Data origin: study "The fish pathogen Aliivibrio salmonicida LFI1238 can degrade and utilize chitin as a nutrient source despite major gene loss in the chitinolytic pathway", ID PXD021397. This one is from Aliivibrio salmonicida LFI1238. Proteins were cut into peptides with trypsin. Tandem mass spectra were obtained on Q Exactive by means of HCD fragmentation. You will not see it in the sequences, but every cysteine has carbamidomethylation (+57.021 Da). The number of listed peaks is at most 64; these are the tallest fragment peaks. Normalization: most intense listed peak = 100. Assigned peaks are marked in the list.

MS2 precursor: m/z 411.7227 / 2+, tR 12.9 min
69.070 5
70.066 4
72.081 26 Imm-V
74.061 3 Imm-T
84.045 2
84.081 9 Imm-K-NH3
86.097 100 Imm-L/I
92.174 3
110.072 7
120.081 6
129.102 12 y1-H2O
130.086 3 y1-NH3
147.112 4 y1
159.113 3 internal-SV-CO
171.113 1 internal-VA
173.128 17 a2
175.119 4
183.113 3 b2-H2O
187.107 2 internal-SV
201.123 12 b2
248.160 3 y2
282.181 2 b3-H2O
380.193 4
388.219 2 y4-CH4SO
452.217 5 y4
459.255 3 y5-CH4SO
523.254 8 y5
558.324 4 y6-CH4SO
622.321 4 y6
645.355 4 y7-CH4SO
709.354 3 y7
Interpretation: ISVAGM[+15.9949]TK
Estimated confidence: 0.99
Alternative assignments: none found
Modified residues: oxidation on M6; Molecular formula: C34H63N9O12S; Precursor error: -1.0 ppm; Intensity explained: 87%; Bond coverage: 6 of 7; Source protein: Aminotransferase (aspC, B6EMI6); Protein positions: 378-385; Taxon: Aliivibrio salmonicida; Measured neutral mass: 821.431 Da; Order taken from the database: G5-M6